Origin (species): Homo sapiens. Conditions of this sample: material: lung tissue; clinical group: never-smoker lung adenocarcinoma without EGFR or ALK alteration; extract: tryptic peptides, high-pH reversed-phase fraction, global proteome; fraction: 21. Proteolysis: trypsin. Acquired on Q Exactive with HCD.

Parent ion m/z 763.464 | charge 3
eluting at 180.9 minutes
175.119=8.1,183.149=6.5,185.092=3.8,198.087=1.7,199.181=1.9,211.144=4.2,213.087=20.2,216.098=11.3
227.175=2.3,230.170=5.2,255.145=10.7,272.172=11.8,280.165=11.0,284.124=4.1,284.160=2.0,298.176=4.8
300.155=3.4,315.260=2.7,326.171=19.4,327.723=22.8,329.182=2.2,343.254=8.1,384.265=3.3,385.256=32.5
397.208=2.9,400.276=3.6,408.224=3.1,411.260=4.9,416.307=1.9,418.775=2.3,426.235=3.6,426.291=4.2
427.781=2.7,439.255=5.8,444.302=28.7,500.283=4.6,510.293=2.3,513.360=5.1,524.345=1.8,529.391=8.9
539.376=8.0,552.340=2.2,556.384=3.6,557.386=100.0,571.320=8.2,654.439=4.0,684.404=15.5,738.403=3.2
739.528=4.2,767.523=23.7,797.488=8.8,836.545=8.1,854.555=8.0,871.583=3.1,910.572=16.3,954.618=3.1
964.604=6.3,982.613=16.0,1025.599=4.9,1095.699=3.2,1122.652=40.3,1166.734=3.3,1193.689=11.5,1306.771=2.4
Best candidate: (+229.16)-LTIPISQIAPDLILADLPR (confidence 0.99)
Mods: a TMT 6/10/11-plex tag on the N-terminus; Share of listed intensity explained: 90%; Bonds covered: 18 of 18; Protein's organism: Homo sapiens; Observed mass: 2287.370 Da
Assignments: 175.119 (y1) | 183.149 (IP-CO internal) | 185.092 (PD-CO internal) | 198.087 (SQ-H2O internal) | 199.181 (LI-CO internal) | 211.144 (IP internal) | 213.087 (PD internal) | 216.098 (SQ internal) | 227.175 (LI internal) | 230.170 (intact tag) | 255.145 (y2-NH3) | 272.172 (y2) | 280.165 (PIS-H2O internal) | 284.124 (APD internal) | 298.176 (PIS internal) | 300.155 (LAD internal) | 315.260 (a1) | 326.171 (PDL internal) | 329.182 (ISQ internal) | 343.254 (b1) | 385.256 (y3) | 397.208 (IAPD internal) | 411.260 (IPIS internal) | 416.307 (a2) | 426.235 (PISQ internal) | 426.291 (b2-H2O) | 439.255 (PDLI internal) | 444.302 (b2) | 500.283 (y4) | 529.391 (a3) | 539.376 (b3-H2O) | 552.340 (PDLIL internal) | 557.386 (b3) | 571.320 (y5) | 654.439 (b4) | 684.404 (y6) | 739.528 (a5) | 767.523 (b5) | 797.488 (y7) | 836.545 (b6-H2O) | 854.555 (b6) | 910.572 (y8) | 954.618 (a7) | 964.604 (b7-H2O) | 982.613 (b7) | 1025.599 (y9) | 1095.699 (b8) | 1122.652 (y10) | 1166.734 (b9) | 1193.689 (y11) | 1306.771 (y12)